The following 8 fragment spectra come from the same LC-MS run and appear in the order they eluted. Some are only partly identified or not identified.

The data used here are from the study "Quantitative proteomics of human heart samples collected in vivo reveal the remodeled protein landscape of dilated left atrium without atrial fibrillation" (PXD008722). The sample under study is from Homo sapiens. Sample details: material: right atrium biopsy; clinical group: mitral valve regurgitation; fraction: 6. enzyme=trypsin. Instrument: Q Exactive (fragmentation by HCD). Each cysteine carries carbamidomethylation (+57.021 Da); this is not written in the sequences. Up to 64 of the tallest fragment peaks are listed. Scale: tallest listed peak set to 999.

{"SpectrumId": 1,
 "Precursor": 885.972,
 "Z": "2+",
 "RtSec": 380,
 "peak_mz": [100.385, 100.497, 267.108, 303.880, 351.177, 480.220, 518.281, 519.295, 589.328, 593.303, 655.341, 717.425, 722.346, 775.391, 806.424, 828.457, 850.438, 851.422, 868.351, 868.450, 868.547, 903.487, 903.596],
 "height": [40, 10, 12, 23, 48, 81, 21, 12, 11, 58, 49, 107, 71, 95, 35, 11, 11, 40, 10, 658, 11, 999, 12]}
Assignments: none
Interpretation: no confident match

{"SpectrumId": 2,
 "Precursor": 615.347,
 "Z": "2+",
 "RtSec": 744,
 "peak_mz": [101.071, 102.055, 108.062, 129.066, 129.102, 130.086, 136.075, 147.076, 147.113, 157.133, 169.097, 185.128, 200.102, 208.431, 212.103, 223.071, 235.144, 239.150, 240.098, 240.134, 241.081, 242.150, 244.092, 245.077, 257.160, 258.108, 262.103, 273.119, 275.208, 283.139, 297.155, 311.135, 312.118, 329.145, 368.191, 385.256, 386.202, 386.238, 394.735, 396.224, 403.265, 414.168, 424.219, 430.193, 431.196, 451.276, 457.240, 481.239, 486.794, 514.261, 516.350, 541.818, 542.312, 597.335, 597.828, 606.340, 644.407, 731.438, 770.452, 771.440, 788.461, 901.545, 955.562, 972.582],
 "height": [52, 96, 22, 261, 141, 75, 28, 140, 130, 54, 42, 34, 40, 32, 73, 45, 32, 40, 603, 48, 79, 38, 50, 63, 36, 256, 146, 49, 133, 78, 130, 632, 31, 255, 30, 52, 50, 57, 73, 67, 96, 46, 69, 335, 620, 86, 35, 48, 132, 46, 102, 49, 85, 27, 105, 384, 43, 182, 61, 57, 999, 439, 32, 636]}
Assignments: 147.113 (y1 +K); 788.461 (y6); 394.735 (y6++); 901.545 (y7 +L); 451.276 (y7++); 972.582 (y8 +A); 486.794 (y8++); 258.108 (b2 +QE); 329.145 (b3 +A); 129.102 (y1-H2O); 130.086 (y1-NH3); 770.452 (y6-H2O); 771.440 (y6-NH3); 955.562 (y8-NH3); 542.312 (y9-H2O++); 240.098 (b2-H2O); 241.081 (b2-NH3); 311.135 (b3-H2O); 312.118 (b3-NH3); 424.219 (b4-H2O); 101.071 (a1); 606.340 (precursor-H2O++); 157.133 (internal-AL-CO); 185.128 (internal-AL); 102.055 (immonium E)
Interpretation: QEALVKEREK, more likely than not, 80%; else something else, less likely, 20%

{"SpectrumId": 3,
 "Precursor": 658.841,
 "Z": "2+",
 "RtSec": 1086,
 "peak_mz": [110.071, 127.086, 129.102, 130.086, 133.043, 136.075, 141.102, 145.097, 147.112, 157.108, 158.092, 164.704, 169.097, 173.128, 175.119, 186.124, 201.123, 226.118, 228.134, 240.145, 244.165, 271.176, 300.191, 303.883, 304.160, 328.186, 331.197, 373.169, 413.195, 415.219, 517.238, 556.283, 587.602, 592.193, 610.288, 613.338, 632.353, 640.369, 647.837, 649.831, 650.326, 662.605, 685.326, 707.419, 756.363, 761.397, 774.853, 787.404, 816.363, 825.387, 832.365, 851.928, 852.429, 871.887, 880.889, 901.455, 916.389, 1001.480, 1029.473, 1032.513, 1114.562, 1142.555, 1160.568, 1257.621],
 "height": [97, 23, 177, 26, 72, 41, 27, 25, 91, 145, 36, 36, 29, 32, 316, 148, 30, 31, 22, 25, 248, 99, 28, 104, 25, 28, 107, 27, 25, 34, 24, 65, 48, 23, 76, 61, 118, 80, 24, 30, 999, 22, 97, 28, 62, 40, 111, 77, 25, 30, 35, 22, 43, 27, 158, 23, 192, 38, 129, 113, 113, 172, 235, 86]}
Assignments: 175.119 (y1 +R); 632.353 (y5); 761.397 (y6 +E); 1032.513 (y9 +AAE); 1160.568 (y10 +Q); 556.283 (b5); 685.326 (b6 +E); 756.363 (b7 +A); 916.389 (b8 +C); 1029.473 (b9 +I); 1142.555 (b10 +L); 157.108 (y1-H2O); 158.092 (y1-NH3); 271.176 (y2-NH3); 1001.480 (a9); 1114.562 (a10); 649.831 (precursor-H2O++); 650.326 (precursor-NH3++); 133.043 (immonium C(cam))
Interpretation: RQAAEEACILR, almost certain, 99%

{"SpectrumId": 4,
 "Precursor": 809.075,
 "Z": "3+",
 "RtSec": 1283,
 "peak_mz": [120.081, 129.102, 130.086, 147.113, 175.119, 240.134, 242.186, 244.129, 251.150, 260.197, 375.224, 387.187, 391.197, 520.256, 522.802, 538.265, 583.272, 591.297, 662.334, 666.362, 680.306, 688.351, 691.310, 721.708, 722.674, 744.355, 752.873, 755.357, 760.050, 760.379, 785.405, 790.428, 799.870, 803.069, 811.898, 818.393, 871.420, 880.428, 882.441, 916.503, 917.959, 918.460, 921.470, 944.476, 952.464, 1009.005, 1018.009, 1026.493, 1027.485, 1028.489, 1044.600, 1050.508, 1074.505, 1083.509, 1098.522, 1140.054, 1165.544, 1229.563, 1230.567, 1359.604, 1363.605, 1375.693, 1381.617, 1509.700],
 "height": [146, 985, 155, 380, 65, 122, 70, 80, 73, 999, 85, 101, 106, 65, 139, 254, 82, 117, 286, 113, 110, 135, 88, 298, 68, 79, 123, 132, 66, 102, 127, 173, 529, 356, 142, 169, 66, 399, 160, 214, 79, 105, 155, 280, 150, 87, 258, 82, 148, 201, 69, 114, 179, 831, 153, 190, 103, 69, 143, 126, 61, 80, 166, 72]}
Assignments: none
Interpretation: unidentified

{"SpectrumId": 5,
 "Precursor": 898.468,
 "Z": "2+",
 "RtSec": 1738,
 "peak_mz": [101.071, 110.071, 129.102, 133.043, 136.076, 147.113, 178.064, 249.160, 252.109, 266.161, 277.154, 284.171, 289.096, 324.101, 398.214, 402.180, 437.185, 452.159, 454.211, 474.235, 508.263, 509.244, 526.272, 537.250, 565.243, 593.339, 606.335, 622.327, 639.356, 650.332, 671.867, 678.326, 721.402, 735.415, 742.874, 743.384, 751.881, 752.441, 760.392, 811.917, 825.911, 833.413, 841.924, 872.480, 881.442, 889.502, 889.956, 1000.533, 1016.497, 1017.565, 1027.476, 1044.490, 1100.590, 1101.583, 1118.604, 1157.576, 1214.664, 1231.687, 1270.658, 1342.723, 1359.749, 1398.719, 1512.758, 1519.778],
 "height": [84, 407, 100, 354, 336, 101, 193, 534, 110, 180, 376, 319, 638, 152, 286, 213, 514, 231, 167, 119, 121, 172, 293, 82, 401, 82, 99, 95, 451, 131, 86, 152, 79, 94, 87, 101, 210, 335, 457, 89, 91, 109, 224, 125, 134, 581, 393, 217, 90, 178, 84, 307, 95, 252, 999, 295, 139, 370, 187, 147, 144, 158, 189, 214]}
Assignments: 147.113 (y1 +K); 284.171 (y2 +H); 398.214 (y3 +N); 526.272 (y4 +Q); 639.356 (y5 +L); 752.441 (y6 +L); 889.502 (y7 +H); 1017.565 (y8 +Q); 1118.604 (y9 +T); 1231.687 (y10 +I); 1359.749 (y11 +Q); 1519.778 (y12 +C); 760.392 (y12++); 841.924 (y13++ +Y); 277.154 (b2 +IY); 437.185 (b3 +C); 565.243 (b4 +Q); 678.326 (b5 +I); 1044.490 (b8 +TQH); 1157.576 (b9 +L); 1270.658 (b10 +L); 1398.719 (b11 +Q); 1512.758 (b12 +N); 129.102 (y1-H2O); 266.161 (y2-H2O); 508.263 (y4-H2O); 509.244 (y4-NH3); 622.327 (y5-NH3); 735.415 (y6-NH3); 872.480 (y7-NH3); 1000.533 (y8-NH3); 1100.590 (y9-H2O); 1101.583 (y9-NH3); 1214.664 (y10-NH3); 1342.723 (y11-NH3); 671.867 (y11-NH3++); 751.881 (y12-NH3++); 833.413 (y13-NH3++); 249.160 (a2); 537.250 (a4); 650.332 (a5); 1016.497 (a8); 889.956 (precursor-NH3++); 252.109 (internal-NH); 289.096 (internal-CQ); 324.101 (internal-YC); 402.180 (internal-CQI); 452.159 (internal-YCQ); 101.071 (immonium Q); 110.071 (immonium H); 133.043 (immonium C(cam)); 136.076 (immonium Y)
Interpretation: IYCQITQHLLQNHK, almost certain, 99%

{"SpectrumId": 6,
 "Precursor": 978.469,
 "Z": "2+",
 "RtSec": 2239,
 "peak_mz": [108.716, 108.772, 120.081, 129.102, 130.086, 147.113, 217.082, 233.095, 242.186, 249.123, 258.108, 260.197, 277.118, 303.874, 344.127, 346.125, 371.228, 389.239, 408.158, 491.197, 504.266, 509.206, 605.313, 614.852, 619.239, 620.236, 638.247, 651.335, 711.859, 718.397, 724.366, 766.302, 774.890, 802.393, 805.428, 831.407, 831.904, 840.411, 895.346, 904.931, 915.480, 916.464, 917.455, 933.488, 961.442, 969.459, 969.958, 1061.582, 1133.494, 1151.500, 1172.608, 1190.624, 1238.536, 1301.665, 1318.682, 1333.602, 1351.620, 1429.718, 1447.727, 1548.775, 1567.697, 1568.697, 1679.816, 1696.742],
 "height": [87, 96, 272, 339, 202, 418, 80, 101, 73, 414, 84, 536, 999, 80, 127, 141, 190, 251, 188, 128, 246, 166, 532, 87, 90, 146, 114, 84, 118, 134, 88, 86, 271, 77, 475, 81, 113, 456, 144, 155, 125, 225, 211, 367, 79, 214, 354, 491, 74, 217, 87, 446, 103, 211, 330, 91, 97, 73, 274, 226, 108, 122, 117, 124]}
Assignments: 147.113 (y1 +K); 260.197 (y2 +L); 389.239 (y3 +E); 504.266 (y4 +D); 605.313 (y5 +T); 718.397 (y6 +I); 805.428 (y7 +S); 933.488 (y8 +Q); 1061.582 (y9 +K); 1190.624 (y10 +E); 1318.682 (y11 +Q); 1447.727 (y12 +E); 724.366 (y12++); 1548.775 (y13 +T); 774.890 (y13++); 1679.816 (y14 +M); 840.411 (y14++); 904.931 (y15++ +E); 277.118 (b2 +FE); 408.158 (b3 +M); 509.206 (b4 +T); 638.247 (b5 +E); 766.302 (b6 +Q); 895.346 (b7 +E); 1151.500 (b9 +KQ); 1238.536 (b10 +S); 1351.620 (b11 +I); 1567.697 (b13 +TD); 1696.742 (b14 +E); 129.102 (y1-H2O); 130.086 (y1-NH3); 242.186 (y2-H2O); 371.228 (y3-H2O); 915.480 (y8-H2O); 916.464 (y8-NH3); 1172.608 (y10-H2O); 1301.665 (y11-NH3); 651.335 (y11-NH3++); 1429.718 (y12-H2O); 831.407 (y14-H2O++); 831.904 (y14-NH3++); 491.197 (b4-H2O); 620.236 (b5-H2O); 1133.494 (b9-H2O); 1333.602 (b11-H2O); 249.123 (a2); 969.459 (precursor-H2O++); 969.958 (precursor-NH3++); 217.082 (internal-TD); 233.095 (internal-MT); 258.108 (internal-EQ); 346.125 (internal-TDE); 120.081 (immonium F); 1568.697 (b13 13C)
Interpretation: FEMTEQEKQSITDELK, almost certain, 99%

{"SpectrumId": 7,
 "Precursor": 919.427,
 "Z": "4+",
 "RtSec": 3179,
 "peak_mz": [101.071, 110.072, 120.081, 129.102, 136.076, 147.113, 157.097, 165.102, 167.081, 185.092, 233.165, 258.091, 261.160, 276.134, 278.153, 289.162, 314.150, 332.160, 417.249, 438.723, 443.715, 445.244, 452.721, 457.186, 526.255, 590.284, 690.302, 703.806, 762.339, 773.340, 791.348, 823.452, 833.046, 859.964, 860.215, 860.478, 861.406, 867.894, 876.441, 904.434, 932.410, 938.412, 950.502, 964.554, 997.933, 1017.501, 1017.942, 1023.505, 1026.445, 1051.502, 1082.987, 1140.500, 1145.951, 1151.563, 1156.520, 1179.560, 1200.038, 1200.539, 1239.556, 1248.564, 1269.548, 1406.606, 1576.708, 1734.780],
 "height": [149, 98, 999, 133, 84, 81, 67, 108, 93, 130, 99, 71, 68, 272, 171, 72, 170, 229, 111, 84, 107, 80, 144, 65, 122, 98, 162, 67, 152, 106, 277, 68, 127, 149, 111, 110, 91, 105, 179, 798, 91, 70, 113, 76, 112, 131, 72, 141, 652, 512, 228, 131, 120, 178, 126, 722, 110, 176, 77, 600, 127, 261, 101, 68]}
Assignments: none
Interpretation: no confident match

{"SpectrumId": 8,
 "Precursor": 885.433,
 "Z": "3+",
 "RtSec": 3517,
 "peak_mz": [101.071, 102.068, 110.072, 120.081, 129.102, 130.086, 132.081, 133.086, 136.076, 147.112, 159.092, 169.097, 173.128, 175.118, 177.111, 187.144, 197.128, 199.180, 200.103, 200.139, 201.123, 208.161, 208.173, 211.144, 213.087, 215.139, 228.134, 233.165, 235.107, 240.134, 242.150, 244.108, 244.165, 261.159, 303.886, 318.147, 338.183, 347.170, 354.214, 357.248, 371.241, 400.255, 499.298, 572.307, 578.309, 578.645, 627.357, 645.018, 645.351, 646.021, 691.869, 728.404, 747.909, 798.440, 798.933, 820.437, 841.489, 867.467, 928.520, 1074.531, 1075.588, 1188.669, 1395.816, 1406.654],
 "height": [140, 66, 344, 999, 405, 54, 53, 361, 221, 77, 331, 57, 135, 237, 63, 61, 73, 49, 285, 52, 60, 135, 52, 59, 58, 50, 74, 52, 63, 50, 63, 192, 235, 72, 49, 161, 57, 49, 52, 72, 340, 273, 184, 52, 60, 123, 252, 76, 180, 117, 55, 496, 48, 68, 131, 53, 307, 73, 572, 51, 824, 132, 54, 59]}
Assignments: 175.118 (y1 +R); 371.241 (y3 +PV); 499.298 (y4 +Q); 627.357 (y5 +Q); 728.404 (y6 +T); 841.489 (y7 +L); 928.520 (y8 +S); 1075.588 (y9 +F); 1188.669 (y10 +I); 244.108 (b2 +GW); 354.214 (y3-NH3); 173.128 (internal-SL-CO); 187.144 (internal-LT-CO); 197.128 (internal-PV); 200.103 (internal-AQ); 201.123 (internal-SL); 215.139 (internal-LT); 233.165 (internal-IF-CO); 235.107 (internal-FS); 242.150 (internal-QI); 261.159 (internal-IF); 347.170 (internal-FAQ); 101.071 (immonium Q); 120.081 (immonium F); 159.092 (immonium W)
Interpretation: GWWDGQGAFDFAQIFSLTQQPVR, highly likely, 90%